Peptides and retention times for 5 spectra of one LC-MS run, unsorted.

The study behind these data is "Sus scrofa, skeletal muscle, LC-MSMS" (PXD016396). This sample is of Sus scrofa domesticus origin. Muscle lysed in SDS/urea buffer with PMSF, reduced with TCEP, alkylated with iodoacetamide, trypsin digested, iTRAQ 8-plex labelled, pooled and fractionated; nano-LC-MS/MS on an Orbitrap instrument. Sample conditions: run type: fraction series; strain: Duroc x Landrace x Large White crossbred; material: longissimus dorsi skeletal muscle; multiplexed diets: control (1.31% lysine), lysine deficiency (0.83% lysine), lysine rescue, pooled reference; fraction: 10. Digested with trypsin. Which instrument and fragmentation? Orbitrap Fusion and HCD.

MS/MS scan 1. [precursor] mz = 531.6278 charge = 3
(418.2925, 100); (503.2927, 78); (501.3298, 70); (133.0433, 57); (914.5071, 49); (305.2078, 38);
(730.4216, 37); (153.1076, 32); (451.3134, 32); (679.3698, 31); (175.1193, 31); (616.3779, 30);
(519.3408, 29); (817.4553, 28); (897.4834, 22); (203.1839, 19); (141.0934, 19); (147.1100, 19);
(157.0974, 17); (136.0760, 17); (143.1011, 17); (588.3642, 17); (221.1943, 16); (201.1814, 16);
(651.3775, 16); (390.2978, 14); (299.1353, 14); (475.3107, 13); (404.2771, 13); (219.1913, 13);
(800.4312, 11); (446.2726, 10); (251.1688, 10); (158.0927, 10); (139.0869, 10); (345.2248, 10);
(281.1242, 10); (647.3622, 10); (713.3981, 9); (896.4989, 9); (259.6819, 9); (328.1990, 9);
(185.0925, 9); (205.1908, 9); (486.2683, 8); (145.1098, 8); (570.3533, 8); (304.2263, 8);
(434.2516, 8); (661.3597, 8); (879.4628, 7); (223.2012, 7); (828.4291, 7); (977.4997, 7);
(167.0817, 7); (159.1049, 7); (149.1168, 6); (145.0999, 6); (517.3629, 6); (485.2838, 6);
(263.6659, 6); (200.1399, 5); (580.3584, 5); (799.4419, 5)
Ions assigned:
133.0433 → imm(C(cam))
157.0974 → internal-PS-CO
158.0927 → y1-NH3
167.0817 → internal-PS-H2O
175.1193 → y1
185.0925 → internal-PS
281.1242 → internal-PSN-H2O
299.1353 → internal-PSN
328.1990 → y3-NH3
345.2248 → y3
390.2978 → a1
418.2925 → b1
446.2726 → y4
485.2838 → y5-H2O
486.2683 → y5-NH3
501.3298 → b2-H2O
503.2927 → y5
519.3408 → b2
616.3779 → y6
651.3775 → a3
661.3597 → b3-H2O
679.3698 → b3
713.3981 → y7-NH3
730.4216 → y7
799.4419 → y8-H2O
800.4312 → y8-NH3
817.4553 → y8
896.4989 → y9-H2O
897.4834 → y9-NH3
914.5071 → y9
977.4997 → b6
Peptide call: [+304.2054]-LTC[+57.0215]PSNLGTGLR
Confidence: secure
RT (min): 44.7

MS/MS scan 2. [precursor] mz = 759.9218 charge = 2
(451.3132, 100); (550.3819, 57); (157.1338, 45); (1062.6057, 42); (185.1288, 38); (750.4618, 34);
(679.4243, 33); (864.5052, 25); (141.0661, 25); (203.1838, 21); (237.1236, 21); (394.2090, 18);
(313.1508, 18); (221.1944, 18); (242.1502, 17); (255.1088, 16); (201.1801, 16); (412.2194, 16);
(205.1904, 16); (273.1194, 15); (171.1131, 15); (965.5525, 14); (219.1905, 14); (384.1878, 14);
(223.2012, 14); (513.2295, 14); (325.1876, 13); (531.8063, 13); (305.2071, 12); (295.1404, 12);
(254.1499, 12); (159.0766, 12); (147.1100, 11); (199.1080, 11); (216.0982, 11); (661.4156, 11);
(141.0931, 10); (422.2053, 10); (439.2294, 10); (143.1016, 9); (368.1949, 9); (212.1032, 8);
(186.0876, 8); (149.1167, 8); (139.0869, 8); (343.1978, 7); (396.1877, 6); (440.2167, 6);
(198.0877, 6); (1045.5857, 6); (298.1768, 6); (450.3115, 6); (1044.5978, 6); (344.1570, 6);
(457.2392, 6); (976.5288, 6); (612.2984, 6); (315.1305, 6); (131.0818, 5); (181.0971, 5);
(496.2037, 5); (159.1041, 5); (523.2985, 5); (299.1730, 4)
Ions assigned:
131.0818 → internal-GT-CO
141.0661 → internal-GT-H2O
157.1338 → a2
159.0766 → internal-GT
171.1131 → internal-LG
181.0971 → internal-PT-H2O
185.1288 → b2
186.0876 → internal-NA
198.0877 → internal-TN-H2O
199.1080 → internal-PT
212.1032 → internal-NP
216.0982 → internal-TN
242.1502 → b3
255.1088 → internal-GTN-H2O
273.1194 → internal-GTN
295.1404 → internal-TNP-H2O
313.1508 → internal-TNP
315.1305 → internal-NAE
325.1876 → b4-H2O
343.1978 → b4
384.1878 → internal-PTNA
439.2294 → b5-H2O
440.2167 → b5-NH3
451.3132 → y1
457.2392 → b5
513.2295 → internal-PTNAE
523.2985 → y7-NH3^2
531.8063 → y7^2
550.3819 → y2
612.2984 → internal-PTNAEV
661.4156 → y3-H2O
679.4243 → y3
750.4618 → y4
864.5052 → y5
965.5525 → y6
1044.5978 → y7-H2O
1045.5857 → y7-NH3
1062.6057 → y7
Peptide call: ALGTNPTNAEVK[+304.2054]
Confidence: secure
RT (min): 27.3

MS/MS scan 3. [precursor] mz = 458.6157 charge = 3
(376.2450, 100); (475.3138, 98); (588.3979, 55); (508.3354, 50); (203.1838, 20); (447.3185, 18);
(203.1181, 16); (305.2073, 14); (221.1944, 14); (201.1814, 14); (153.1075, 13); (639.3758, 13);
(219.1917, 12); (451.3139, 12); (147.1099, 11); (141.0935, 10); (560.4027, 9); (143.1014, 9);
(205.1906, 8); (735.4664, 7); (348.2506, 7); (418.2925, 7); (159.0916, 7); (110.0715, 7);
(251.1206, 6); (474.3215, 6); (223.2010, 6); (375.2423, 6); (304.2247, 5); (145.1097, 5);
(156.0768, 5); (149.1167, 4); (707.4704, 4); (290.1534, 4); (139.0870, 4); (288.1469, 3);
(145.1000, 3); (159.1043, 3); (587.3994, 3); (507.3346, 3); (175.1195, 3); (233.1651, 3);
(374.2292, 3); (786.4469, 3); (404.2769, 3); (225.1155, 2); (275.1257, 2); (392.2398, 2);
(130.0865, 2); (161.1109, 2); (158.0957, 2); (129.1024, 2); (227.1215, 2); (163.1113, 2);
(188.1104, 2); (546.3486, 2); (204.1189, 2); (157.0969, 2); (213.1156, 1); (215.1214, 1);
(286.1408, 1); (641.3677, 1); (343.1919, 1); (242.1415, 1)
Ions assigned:
348.2506 → a1
376.2450 → b1
447.3185 → a2
451.3139 → y1
475.3138 → b2
508.3354 → y2
560.4027 → a3
588.3979 → b3
639.3758 → y3
707.4704 → a4
735.4664 → b4
786.4469 → y4
Peptide call: [+304.2054]-AVLFMGK[+304.2054]
Confidence: secure
RT (min): 52.8

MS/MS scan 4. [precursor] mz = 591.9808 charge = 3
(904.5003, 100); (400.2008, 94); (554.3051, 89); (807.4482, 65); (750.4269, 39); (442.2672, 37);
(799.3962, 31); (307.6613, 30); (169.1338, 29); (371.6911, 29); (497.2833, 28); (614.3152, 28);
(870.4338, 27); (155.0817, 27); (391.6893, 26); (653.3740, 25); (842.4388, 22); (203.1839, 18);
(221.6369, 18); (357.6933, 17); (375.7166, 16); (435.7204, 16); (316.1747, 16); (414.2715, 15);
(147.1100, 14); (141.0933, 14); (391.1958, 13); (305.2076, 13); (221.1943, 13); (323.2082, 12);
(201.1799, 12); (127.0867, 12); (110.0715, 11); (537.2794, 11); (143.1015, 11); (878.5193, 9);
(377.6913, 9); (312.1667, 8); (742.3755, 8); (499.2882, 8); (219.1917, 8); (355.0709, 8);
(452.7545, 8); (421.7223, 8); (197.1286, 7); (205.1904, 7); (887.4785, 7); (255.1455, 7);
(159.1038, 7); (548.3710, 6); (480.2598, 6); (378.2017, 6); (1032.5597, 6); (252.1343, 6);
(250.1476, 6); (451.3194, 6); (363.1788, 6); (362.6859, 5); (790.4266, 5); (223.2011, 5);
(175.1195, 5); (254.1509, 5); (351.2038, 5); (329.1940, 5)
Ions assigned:
110.0715 → imm(H)
127.0867 → internal-PG-CO
155.0817 → internal-PG
169.1338 → internal-PV-CO
175.1195 → y1
197.1286 → internal-PV
221.6369 → b1^2
250.1476 → b2^2
252.1343 → internal-PGP
254.1509 → internal-GPV
255.1455 → y2-NH3
307.6613 → b3^2
312.1667 → y3-NH3
329.1940 → y3
351.2038 → internal-PGPV
362.6859 → b4-H2O^2
363.1788 → b4-NH3^2
371.6911 → b4^2
375.7166 → y8^2
391.1958 → b5-H2O^2
391.6893 → b5-NH3^2
400.2008 → b5^2
414.2715 → a1
435.7204 → b6^2
442.2672 → b1
452.7545 → y10^2
480.2598 → y5-NH3
497.2833 → y5
499.2882 → b2
537.2794 → y6-NH3
554.3051 → y6
614.3152 → b3
653.3740 → y7
742.3755 → b4
750.4269 → y8
790.4266 → y9-NH3
799.3962 → b5
807.4482 → y9
842.4388 → a6
870.4338 → b6
887.4785 → y10-NH3
904.5003 → y10
1032.5597 → y12
Peptide call: [+304.2054]-HGDQGAPGPVGPAGPR
Confidence: secure
RT (min): 18.7

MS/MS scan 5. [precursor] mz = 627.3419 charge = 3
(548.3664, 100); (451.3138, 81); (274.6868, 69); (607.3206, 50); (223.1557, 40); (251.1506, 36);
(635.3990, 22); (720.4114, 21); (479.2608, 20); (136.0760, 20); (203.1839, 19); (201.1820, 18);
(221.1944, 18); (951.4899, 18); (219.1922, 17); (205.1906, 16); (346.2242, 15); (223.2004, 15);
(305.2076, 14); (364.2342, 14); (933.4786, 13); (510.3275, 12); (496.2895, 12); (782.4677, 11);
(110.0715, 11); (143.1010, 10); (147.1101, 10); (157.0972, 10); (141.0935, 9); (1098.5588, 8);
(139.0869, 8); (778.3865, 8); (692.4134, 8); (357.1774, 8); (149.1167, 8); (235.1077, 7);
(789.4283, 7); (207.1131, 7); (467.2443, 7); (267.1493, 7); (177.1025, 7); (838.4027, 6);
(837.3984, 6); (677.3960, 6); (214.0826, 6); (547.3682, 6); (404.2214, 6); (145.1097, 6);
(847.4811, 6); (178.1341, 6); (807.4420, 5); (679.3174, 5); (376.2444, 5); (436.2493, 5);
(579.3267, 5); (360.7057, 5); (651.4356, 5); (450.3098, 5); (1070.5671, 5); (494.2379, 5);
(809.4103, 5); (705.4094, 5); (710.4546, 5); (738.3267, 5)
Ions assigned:
110.0715 → imm(H)
207.1131 → internal-FS-CO
223.1557 → a2
235.1077 → internal-FS
251.1506 → b2
274.6868 → y2^2
346.2242 → b3-H2O
357.1774 → internal-IDQ
360.7057 → b6^2
364.2342 → b3
404.2214 → b7^2
451.3138 → y1
467.2443 → b9-H2O^2
479.2608 → b4
548.3664 → y2
579.3267 → a5
607.3206 → b5
635.3990 → y3
692.4134 → a6
720.4114 → b6
782.4677 → y4
789.4283 → b7-H2O
807.4420 → b7
933.4786 → b9-H2O
951.4899 → b9
1070.5671 → a10
1098.5588 → b10
Peptide call: HIIDQLSSGFFSPK[+304.2054]
Confidence: secure
RT (min): 55.8